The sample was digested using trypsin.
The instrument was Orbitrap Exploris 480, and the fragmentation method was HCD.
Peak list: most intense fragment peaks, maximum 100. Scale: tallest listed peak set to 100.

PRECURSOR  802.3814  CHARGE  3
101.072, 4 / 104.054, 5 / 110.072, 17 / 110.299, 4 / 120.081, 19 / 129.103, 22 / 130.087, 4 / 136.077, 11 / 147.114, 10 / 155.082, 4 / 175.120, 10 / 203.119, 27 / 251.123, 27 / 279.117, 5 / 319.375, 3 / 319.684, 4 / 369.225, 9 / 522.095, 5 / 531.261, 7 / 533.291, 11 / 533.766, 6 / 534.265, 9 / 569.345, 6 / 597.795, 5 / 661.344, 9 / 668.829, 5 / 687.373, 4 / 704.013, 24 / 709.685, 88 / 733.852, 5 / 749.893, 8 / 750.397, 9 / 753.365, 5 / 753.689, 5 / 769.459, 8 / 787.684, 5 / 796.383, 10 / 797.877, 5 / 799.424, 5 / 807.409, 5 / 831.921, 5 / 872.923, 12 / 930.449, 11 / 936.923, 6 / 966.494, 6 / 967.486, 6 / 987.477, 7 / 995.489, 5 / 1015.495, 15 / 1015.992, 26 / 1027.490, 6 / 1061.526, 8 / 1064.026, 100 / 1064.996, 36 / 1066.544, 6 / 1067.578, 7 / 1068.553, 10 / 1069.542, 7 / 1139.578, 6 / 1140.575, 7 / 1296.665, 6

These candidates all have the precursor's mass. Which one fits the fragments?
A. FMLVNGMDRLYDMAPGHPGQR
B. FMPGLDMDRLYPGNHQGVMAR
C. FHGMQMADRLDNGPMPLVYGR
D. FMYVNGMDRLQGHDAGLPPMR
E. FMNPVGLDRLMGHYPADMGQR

B fits best. Series b and y, matched ions: 3 for A, 12 for B, 1 for C, 3 for D and 3 for E.

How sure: fairly high, 90%
Fragment assignments: y_19^2 (1064.026), y_19^3 (709.685), a_2 (251.123), y_18^2 13C (1015.992), imm F (120.081), imm H (110.072), y_18^2 (1015.495), y_15^2 (872.923), imm Y (136.077), y_5 (533.291), y_16^2 (930.449), precursor-H2O^3 (796.383), y_1 (175.120), y_13^2 13C (750.397), y_6 (661.344), y_13^2 (749.893), y_10^2 (533.766), b_16^2 (936.923), y_10 (1066.544), y_14^2 (807.409), y_20^3 (753.365), imm M (104.054), b_2 (279.117), imm Q (101.072)